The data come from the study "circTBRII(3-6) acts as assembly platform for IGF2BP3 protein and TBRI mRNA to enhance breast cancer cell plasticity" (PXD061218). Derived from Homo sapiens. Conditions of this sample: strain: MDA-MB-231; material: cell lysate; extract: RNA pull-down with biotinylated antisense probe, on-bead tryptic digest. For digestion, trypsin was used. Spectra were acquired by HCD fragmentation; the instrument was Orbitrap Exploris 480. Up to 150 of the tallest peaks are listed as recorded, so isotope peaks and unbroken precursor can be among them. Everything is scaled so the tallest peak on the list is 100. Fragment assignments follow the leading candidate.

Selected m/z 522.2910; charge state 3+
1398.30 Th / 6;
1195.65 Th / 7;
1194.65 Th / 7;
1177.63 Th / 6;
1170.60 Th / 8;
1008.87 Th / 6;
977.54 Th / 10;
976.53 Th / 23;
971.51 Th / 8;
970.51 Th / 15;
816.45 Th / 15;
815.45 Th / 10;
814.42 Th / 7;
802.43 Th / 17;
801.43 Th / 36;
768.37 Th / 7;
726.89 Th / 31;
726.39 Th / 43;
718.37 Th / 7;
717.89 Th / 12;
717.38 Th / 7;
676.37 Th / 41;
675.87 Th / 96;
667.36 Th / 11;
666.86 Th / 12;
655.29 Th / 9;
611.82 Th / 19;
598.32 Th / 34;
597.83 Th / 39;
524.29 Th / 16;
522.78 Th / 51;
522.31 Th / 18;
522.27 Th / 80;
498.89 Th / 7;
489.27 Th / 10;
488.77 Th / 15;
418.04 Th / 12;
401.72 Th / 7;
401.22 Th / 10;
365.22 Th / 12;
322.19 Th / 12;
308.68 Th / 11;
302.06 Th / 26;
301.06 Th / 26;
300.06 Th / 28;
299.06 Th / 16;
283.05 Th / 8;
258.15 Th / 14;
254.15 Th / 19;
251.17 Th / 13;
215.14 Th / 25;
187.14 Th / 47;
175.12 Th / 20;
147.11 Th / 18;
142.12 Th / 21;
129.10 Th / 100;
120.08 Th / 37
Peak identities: 120.08 imm F | 129.10 y1-H2O | 147.11 y1 | 187.14 a2 | 215.14 b2 | 254.15 b3-H2O | 258.15 internal TGV | 488.77 y9++ | 489.27 y9++ isotope | 524.29 y10++ | 597.83 y11++ | 598.32 y11++ isotope | 666.86 y13-H2O++ | 667.36 y13-H2O++ isotope | 675.87 y13++ | 676.37 y13++ isotope | 717.38 y14-H2O++ | 726.39 y14++ | 726.89 y14++ isotope | 976.53 y9 | 977.54 y9 isotope | 1194.65 y11 | 1195.65 y11 isotope
ID: LTGVFAPRPSTGPHK (90%)
Modifications: none
Calculated mass: 1563.8522 Da
Mass error: -0.6 ppm
Cleavages seen: 6 of 14
Precursor neutral mass: 1563.851 Da
Stretches of unproven order: G3-V4, P7-H14